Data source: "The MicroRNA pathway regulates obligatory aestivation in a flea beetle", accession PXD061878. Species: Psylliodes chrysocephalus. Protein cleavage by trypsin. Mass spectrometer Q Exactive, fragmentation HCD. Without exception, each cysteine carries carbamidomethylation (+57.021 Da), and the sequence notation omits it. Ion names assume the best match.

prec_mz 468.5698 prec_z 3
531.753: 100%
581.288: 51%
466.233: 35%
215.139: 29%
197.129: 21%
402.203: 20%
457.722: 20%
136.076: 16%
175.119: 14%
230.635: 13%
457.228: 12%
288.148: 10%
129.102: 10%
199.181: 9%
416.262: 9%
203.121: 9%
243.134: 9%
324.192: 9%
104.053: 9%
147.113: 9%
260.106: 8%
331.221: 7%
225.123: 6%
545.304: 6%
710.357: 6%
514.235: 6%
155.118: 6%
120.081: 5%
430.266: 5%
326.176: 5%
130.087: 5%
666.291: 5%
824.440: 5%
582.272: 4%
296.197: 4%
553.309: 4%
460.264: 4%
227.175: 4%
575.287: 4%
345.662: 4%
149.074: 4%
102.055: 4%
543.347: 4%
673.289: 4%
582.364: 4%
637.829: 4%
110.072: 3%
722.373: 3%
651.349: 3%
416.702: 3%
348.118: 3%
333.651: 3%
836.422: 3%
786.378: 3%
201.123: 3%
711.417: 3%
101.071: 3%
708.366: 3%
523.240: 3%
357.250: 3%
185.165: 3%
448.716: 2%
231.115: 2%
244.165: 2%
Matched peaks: 175.119 -> y1, 331.221 -> y2, 460.264 -> y3, 230.635 -> y3^2, 575.287 -> y4, 288.148 -> y4^2, 345.662 -> y5^2, 402.203 -> y6^2, 466.233 -> y7^2, 531.753 -> y8^2, 581.288 -> y9^2, 637.829 -> y10^2, 243.134 -> b2, 673.289 -> y5-17, 786.378 -> y6-17, 457.228 -> y7-18^2, 457.722 -> y7-17^2, 523.240 -> y8-17^2, 225.123 -> b2-18, 324.192 -> b3-18, 102.055 -> a1, 215.139 -> a2, 203.121 -> VM-28 internal, 231.115 -> VM internal, 260.106 -> MQ internal, 101.071 -> immonium Q, 104.053 -> immonium M
Proposed sequence: ELVMQLDDERR
Probability: 99%
Close rivals: none close
Monoisotopic mass: 1402.6875 Da; Precursor mass error: +0.1 ppm; Matched intensity: 67%; Precursor neutral mass: 1402.688 Da; Order taken from the database: none